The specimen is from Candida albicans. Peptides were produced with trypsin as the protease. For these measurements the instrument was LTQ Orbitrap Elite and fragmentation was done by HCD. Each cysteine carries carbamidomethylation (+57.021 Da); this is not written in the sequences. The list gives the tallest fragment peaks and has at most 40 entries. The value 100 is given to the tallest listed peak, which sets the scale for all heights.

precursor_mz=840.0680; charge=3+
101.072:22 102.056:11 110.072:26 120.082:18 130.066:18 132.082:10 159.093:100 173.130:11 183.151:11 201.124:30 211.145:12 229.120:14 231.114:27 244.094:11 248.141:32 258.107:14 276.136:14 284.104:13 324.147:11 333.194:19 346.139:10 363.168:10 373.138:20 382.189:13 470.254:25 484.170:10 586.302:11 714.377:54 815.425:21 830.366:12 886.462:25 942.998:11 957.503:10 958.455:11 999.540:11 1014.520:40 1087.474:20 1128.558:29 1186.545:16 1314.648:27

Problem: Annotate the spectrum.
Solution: 333.194 y2 +WK, 470.254 y3 +H, 714.377 y5 +PF, 815.425 y6 +T, 886.462 y7 +A, 957.503 y8 +A, 1014.520 y9 +G, 1128.558 y10 +N, 1314.648 y11 +W, 276.136 b2 +QF, 363.168 b3 +S, 1186.545 b20 2+, 346.139 b3-NH3, 586.302 b5-H2O, 830.366 b7-H2O, 1087.474 b9-H2O, 101.072 a1, 248.141 a2, 173.130 int. SL-CO, 201.124 int. SL, 229.120 int. EV, 244.094 int. DQ, 324.147 int. HW, 373.138 int. QED, 382.189 int. PFH, 102.056 imm. E, 110.072 imm. H, 120.082 imm. F, 159.093 imm. W

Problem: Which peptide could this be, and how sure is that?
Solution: QFSLQEDQEVWNGAATPFHWK, probability 99%